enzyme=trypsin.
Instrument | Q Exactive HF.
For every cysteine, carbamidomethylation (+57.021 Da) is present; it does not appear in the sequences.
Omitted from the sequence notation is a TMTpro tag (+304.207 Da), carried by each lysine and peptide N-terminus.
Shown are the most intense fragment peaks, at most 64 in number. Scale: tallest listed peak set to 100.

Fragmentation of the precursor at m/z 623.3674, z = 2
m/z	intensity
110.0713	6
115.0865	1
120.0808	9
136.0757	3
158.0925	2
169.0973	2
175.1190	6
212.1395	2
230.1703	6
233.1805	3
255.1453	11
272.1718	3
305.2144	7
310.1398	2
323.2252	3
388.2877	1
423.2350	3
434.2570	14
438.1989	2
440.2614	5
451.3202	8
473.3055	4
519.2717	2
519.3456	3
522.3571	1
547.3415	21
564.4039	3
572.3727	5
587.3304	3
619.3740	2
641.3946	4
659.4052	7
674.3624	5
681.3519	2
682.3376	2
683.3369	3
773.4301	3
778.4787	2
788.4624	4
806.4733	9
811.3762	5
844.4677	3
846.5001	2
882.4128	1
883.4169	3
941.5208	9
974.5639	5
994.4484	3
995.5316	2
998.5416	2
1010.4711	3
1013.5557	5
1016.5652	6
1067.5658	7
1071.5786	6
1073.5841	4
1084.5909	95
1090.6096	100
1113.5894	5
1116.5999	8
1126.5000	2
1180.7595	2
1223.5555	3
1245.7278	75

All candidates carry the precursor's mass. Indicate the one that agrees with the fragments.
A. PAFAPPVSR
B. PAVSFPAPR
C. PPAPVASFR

PAVSFPAPR, choice B.

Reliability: 99%
Matched peaks: 1245.7278 = precursor, 255.1453 = y2-NH3, 120.0808 = immonium F, 806.4733 = b5, 305.2144 = whole tag, 659.4052 = b4, 175.1190 = y1, 440.2614 = y4, 572.3727 = b3, 674.3624 = y6, 974.5639 = b7, 788.4624 = b5-H2O, 641.3946 = b4-H2O, 473.3055 = b2, 272.1718 = y2, 844.4677 = y8, 423.2350 = y4-NH3, 773.4301 = y7, 587.3304 = y5, 778.4787 = a5, 158.0925 = y1-NH3